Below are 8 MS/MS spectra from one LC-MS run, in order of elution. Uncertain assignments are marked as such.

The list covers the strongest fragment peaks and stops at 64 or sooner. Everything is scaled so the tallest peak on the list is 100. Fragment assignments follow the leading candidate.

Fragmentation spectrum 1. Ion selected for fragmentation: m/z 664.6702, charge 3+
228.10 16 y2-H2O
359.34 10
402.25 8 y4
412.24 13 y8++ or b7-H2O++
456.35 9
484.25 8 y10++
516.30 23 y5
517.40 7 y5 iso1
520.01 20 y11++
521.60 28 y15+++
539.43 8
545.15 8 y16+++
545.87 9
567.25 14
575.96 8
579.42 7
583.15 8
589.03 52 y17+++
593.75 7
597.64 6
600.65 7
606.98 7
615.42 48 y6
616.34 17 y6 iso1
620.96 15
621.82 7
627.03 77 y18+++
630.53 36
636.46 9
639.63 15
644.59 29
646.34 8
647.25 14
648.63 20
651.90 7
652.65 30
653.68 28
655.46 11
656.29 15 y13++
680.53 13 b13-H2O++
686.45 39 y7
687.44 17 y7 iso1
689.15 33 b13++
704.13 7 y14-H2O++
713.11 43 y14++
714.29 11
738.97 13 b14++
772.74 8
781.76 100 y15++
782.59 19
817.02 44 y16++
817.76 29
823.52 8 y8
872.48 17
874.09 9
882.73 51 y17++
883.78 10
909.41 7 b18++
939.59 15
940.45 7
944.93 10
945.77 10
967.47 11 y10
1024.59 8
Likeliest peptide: IN(deam)MAHLC(cam)IAGSHAVNGVAR
Confidence: 25%
Also possible: INMAHLC(cam)IAGSHAVNGVAR selected as M+1 (confidence 15%); none of these (confidence 60%)

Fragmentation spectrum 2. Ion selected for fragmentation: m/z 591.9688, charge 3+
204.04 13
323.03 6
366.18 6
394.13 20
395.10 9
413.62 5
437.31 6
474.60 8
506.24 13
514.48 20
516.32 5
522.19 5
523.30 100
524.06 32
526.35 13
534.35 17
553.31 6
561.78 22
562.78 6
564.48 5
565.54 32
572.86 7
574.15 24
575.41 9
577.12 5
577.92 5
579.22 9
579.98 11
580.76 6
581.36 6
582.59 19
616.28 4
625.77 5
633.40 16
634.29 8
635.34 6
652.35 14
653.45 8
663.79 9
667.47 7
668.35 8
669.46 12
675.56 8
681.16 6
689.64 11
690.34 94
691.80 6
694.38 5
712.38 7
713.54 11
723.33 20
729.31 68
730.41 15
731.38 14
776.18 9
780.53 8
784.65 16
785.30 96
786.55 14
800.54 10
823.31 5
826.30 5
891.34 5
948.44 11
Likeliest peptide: no peptide assigned

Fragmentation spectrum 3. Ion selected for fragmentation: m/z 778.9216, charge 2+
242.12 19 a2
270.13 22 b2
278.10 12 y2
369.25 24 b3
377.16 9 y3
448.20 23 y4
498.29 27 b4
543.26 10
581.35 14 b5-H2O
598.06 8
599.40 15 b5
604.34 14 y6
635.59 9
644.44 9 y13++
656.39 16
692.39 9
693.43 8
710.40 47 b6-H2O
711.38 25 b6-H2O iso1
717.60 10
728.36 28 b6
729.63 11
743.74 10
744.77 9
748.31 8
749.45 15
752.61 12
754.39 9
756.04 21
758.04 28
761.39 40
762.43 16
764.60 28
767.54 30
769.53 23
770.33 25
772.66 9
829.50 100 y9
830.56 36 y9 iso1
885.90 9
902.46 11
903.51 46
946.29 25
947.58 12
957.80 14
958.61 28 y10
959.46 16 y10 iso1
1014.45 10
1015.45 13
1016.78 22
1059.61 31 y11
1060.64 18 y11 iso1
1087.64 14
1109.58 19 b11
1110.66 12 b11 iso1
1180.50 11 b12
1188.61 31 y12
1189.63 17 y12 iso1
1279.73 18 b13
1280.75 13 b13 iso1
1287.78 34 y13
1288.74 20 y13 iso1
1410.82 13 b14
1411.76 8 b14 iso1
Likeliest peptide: (cam)-VLVETEGPAGVAVMK
Confidence: 70%
Also possible: none of these (confidence 30%)

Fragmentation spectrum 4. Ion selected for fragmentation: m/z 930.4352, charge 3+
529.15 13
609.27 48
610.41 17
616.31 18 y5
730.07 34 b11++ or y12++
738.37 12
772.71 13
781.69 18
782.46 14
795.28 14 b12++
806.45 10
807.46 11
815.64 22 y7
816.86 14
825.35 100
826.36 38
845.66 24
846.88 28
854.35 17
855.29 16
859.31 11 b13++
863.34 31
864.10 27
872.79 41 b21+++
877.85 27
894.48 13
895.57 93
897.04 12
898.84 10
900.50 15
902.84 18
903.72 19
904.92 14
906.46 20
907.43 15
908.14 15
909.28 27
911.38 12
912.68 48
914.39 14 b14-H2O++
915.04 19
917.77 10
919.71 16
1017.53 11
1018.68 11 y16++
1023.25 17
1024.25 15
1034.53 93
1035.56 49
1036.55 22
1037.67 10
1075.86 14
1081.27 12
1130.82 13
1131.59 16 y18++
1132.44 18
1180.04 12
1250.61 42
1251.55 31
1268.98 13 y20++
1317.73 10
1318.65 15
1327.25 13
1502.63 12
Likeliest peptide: HDC(cam)DLLREQYEEEQEGK(me)AELQR
Confidence: 15%
Also possible: HDC(cam)DLLREQYEEEQE(me)GKAELQR (confidence 5%); HDC(cam)DLLREQYEEEQEGKAE(me)LQR (confidence 5%); none of these (confidence 75%)

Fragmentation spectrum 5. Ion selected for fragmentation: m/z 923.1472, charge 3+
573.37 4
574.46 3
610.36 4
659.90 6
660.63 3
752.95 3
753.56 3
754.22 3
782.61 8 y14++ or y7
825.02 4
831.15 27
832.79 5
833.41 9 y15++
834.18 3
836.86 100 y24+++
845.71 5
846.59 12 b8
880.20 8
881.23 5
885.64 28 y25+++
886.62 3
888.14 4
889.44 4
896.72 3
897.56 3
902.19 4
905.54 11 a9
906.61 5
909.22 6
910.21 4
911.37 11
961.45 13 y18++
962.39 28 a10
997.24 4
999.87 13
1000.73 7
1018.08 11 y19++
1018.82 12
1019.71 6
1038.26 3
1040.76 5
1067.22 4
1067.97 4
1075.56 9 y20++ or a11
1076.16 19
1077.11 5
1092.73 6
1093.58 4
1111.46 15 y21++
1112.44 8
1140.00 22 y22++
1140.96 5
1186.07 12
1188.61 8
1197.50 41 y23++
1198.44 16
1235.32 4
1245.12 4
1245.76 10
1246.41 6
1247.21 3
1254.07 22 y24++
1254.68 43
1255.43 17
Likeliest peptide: IFNN(deam)GADLSGITEENAPLKLSQAVHK
Confidence: 75%
Also possible: IFN(deam)NGADLSGITEENAPLKLSQAVHK (confidence 5%); IFNNGADLSGITEEN(deam)APLKLSQAVHK (confidence 5%); none of these (confidence 15%)

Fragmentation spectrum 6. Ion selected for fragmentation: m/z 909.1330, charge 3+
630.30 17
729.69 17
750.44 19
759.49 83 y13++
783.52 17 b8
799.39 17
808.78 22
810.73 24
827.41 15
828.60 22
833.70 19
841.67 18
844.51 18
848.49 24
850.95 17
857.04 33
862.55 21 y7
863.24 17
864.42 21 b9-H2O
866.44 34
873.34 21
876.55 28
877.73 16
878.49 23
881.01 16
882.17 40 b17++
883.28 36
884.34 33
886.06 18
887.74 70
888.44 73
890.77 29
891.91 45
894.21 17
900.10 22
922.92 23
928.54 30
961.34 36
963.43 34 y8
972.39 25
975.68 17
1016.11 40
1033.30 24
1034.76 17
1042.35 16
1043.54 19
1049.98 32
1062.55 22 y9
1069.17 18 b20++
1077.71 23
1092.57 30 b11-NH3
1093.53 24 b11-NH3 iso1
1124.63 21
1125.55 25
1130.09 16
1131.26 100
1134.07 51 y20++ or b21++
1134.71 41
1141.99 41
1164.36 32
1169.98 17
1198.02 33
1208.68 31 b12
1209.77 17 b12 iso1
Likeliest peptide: STQAAPQVVLNVPETQVTC(cam)LEN(deam)GLR
Confidence: 80%
Also possible: none of these (confidence 20%)

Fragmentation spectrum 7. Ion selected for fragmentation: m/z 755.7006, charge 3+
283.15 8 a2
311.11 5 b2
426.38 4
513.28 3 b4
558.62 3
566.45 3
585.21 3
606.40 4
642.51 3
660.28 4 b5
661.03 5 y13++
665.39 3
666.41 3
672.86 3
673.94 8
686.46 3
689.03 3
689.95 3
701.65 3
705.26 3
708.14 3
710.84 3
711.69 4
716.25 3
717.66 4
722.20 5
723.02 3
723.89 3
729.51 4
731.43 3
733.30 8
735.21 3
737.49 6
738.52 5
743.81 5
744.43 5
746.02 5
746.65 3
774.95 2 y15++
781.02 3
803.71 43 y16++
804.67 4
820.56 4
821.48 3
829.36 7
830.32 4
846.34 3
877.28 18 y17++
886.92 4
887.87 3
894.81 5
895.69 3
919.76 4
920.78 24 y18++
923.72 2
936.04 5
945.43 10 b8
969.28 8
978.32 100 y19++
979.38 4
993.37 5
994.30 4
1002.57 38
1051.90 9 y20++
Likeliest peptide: YFDSFGDLSSASAIM(cam)GNAKVK
Confidence: 20%
Also possible: YFDSFGDLSSASAIMGNAK(cam)VK (confidence 15%); none of these (confidence 65%)

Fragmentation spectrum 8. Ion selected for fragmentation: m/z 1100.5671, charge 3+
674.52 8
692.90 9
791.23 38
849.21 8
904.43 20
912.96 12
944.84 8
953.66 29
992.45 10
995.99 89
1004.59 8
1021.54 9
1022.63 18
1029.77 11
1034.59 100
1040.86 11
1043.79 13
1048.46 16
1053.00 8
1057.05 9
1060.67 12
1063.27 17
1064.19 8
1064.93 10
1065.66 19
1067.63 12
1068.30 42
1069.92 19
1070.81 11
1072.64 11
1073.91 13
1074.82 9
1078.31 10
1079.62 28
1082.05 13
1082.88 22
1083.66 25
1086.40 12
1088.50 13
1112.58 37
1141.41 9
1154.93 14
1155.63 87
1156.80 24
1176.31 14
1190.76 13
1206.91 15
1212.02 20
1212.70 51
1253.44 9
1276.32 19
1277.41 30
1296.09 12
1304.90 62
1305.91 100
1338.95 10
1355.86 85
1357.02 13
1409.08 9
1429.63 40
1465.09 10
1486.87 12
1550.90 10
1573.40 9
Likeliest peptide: none found

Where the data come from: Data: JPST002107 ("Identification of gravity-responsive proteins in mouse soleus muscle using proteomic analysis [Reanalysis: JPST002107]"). The origin of the sample is Mus musculus. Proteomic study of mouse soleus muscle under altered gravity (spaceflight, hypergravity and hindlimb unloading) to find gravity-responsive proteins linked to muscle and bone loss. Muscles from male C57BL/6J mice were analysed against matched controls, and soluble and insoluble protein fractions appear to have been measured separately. Recorded for this sample: strain: C57BL/6J; material: soleus muscle; treatment: hypergravity. Enzyme used for proteolysis: trypsin. Instrument: LTQ Orbitrap Elite. Fragments were measured at unit resolution, so match them within 0.5 m/z.